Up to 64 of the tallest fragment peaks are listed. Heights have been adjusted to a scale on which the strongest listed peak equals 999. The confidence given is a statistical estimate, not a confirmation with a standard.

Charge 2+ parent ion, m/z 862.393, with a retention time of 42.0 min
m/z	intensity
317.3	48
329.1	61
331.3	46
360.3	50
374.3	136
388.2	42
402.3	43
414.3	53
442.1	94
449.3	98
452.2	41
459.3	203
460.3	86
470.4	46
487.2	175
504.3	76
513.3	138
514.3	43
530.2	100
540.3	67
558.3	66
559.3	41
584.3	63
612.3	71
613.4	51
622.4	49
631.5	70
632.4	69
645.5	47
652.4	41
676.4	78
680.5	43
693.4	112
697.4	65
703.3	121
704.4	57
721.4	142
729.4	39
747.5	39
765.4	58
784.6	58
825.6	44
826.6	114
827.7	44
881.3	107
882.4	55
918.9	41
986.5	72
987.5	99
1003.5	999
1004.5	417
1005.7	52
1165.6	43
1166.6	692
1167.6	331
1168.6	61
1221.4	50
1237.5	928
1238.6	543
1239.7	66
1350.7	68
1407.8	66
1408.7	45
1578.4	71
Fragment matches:
- 374.3: y3 +NLK
- 632.4: y5 +EE
- 1003.5: y8 +C(cam)PN
- 1166.6: y9 +Y
- 1237.5: y10 +A
- 1407.8: y12 +GI
- 784.6: y13++ +C(cam)
- 317.3: b3 +VGC(cam)
- 487.2: b5 +GI
- 558.3: b6 +A
- 721.4: b7 +Y
- 881.3: b8 +C(cam)
- 1221.4: b11 +PNE
- 729.4: y6-NH3
- 825.6: y7-H2O
- 986.5: y8-NH3
- 540.3: b6-H2O
- 703.3: b7-H2O
- 459.3: a5
- 530.2: a6
- 693.4: a7
- 882.4: b8 M+1
- 1004.5: y8 M+1
- 1167.6: y9 M+1
- 1238.6: y10 M+1
- 1408.7: y12 M+1
Sequence: VGC(cam)GIAYC(cam)PNEENLK (99%)
Mods: carbamidomethylation on C3 and carbamidomethylation on C8; Chemical formula: C72H114N20O25S2; Bonds covered: 9 of 14; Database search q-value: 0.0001; Protein's organism: Sus scrofa

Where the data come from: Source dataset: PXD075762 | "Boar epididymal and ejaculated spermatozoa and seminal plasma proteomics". The sample originates from Sus scrofa domesticus. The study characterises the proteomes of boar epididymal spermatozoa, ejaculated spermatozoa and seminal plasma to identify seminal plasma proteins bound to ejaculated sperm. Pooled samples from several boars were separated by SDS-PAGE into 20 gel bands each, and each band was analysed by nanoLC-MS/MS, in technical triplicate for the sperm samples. Sample conditions: strain: Pietrain; material: epididymal spermatozoa; health: mature fertile; fraction: gel band 14; extract: SDS extraction, SDS-PAGE in-gel tryptic digest. Proteins were digested with trypsin. The instrument was LTQ Orbitrap Velos, and the fragmentation method was CID. MS2 resolution: low (0.5 m/z tolerance).